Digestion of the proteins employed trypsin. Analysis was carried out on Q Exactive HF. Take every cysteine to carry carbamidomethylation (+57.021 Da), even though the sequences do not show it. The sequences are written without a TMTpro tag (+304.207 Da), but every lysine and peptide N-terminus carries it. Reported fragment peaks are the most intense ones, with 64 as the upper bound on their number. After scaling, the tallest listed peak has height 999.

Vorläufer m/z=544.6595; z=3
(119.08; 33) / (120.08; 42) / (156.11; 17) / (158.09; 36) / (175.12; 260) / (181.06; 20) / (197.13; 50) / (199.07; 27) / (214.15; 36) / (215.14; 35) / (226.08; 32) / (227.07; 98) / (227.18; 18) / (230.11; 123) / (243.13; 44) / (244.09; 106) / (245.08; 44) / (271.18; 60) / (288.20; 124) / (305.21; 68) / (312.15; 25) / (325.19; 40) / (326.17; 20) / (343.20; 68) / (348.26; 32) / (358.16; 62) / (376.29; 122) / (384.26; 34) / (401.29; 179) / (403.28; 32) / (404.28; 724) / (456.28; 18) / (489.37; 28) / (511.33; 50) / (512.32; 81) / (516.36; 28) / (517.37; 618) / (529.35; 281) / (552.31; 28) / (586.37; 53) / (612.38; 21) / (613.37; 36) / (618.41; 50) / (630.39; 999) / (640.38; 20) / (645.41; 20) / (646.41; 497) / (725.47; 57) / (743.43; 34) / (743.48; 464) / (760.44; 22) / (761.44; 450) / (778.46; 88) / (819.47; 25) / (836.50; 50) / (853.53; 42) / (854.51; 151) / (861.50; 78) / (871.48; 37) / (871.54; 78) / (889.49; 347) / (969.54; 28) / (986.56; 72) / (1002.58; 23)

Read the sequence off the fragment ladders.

Neutral precursor mass: 1630.957 Da, from m/z 544.6595 at charge 3+.

y ladder, starting at 19.018 for water plus a proton, read from the C-terminus:
y1 175.12: +156.10 = R
y2 288.20: +113.08 = L/I
y3 401.29: +113.09 = L/I
y4 529.35: +128.06 = Q
y5 630.39: +101.04 = T
y6 743.48: +113.09 = L/I
y7 871.54: +128.06 = Q
y8 986.56: +115.02 = D
Last y ion to whole peptide (MH+): 645.40 = a gap that this step does not resolve

b ions read from the N-terminal end; the starting point is a proton (1.007):
b1 404.28: +403.27 = V with the terminal +304.21
b2 517.37: +113.09 = L/I
b3 646.41: +129.04 = E
b4 761.44: +115.03 = D
b5 889.49: +128.05 = Q
b6 1002.58: +113.09 = L/I

The matching sequence is VLEDQLTQILR, which has a calculated mass of 1630.958 Da. These steps cannot tell L from I.

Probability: 99%
Assigned peaks:
158.09	y1-17
175.12	y1
197.13	int LT-18
215.14	int LT
227.07	int ED-18
227.18	int IL
230.11	int TQ
243.13	int LE
244.09	int DQ
245.08	int ED
271.18	y2-17
288.20	y2
305.21	whole tag
325.19	int QLT-18
343.20	int QLT
358.16	int LED
376.29	a1
384.26	y3-17
401.29	y3
404.28	b1
456.28	int LTQI
489.37	a2
511.33	y4-18
512.32	y4-17
517.37	b2
529.35	y4
612.38	y5-18
613.37	y5-17
618.41	a3
630.39	y5
646.41	b3
725.47	y6-18
743.43	b4-18
743.48	y6
761.44	b4
853.53	y7-18
854.51	y7-17
861.50	a5
871.48	b5-18
871.54	y7
889.49	b5
969.54	y8-17
986.56	y8
1002.58	b6